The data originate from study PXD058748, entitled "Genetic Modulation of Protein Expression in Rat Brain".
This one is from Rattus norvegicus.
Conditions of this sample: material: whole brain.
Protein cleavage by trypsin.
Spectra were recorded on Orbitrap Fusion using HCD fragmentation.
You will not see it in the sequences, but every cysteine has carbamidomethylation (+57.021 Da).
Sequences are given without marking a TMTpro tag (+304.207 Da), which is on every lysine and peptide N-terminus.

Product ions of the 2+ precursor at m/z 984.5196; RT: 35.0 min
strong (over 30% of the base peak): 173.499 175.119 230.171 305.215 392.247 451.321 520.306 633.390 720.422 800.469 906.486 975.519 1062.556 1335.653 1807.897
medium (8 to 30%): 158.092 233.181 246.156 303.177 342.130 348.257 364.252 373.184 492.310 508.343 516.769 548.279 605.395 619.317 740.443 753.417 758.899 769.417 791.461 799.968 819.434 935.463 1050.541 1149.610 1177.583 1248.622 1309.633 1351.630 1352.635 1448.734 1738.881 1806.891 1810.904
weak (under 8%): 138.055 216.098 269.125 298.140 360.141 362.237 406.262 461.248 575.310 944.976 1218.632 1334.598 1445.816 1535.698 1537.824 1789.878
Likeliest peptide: SQISADSGVSLASASQR
Confidence: 0.99
Modifications: only the fixed ones; Theoretical neutral mass: 1967.0244 Da; Explained intensity: 52%; Cleavages seen: 14 of 16; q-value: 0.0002; From protein: MAP kinase-activating death domain protein (Madd, O08873); Location: 1118-1134; Species: Rattus norvegicus
Peak labels: y11 = 1062.556; b1 = 392.247; b3 = 633.390; y1 = 175.119; y14 = 1335.653; b2 = 520.306; cleaved tag = 305.215; y10 = 975.519; b6 = 906.486; b4 = 720.422; y12 = 1177.583; y13 = 1248.622; y8 = 819.434; b8 = 1050.541; y5 = 548.279; y3-NH3 = 373.184; a2 = 492.310; a3 = 605.395; b9 = 1149.610; y2 = 303.177; y6 = 619.317; b5 = 791.461; a1 = 364.252; y15 = 1448.734; y1-NH3 = 158.092; internal SQ = 216.098; b10-H2O = 1218.632; y4 = 461.248